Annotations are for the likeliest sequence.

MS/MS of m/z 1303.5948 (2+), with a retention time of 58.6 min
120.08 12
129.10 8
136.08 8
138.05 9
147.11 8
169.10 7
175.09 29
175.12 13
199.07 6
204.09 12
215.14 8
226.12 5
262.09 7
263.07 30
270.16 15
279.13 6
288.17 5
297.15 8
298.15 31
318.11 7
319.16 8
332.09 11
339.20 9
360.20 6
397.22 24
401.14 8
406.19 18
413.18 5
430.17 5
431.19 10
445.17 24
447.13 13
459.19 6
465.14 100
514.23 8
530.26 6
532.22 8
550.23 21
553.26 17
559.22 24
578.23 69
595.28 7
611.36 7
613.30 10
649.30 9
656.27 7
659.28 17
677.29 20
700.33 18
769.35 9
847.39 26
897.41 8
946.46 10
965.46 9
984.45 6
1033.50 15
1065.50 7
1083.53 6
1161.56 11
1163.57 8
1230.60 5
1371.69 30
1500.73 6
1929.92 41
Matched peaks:
| m/z | ion |
|---|---|
| 147.11 | y1 |
| 319.16 | y3 |
| 406.19 | y4 |
| 553.26 | y5 |
| 700.33 | y6 |
| 847.39 | y7 |
| 946.46 | y8 |
| 1033.50 | y9 |
| 1161.56 | y10 |
| 1371.69 | y12 |
| 1500.73 | y13 |
| 1929.92 | y17 |
| 965.46 | y17 2+ |
| 263.07 | b2 |
| 465.14 | b3 |
| 578.23 | b4 |
| 677.29 | b5 |
| 129.10 | y1-H2O |
| 1163.57 | y20-H2O 2+ |
| 199.07 | b2-CH4SO |
| 401.14 | b3-CH4SO |
| 447.13 | b3-H2O |
| 514.23 | b4-CH4SO |
| 613.30 | b5-CH4SO |
| 659.28 | b5-H2O |
| 550.23 | a4 |
| 649.30 | a5 |
| 169.10 | internal-PA |
| 262.09 | internal-TC[Carbamidomethyl] |
| 318.11 | internal-DW[Oxidation] |
| 339.20 | internal-PIQ |
| 431.19 | internal-DW[Oxidation]L |
| 530.26 | internal-DW[Oxidation]LV |
| 559.22 | internal-PATC[Carbamidomethyl]E |
| 656.27 | internal-PATC[Carbamidomethyl]EP |
| 120.08 | F immonium |
Suggested sequence: M[Oxidation]DW[Oxidation]LVPATC[Carbamidomethyl]EPIQSVFFFSGDK (90%)
Chemical formula: C119H172N26O36S2
Precursor mass error: -4.5 ppm
Intensity explained: 68%
Protein: Vitronectin (VTN, P04004)
Location: 422-443
Measured neutral mass: 2605.175 Da
Stretches of unproven order: M1-D2, P6-C9, P11-I12, G20-D21

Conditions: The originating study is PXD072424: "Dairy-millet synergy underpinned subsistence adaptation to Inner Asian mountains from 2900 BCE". Sampled organism(s): Homo sapiens. The sample: material: dental calculus; extract: EDTA demineralization, FASP tryptic digest. Digestion protease: trypsin. The instrument used was Q Exactive HF.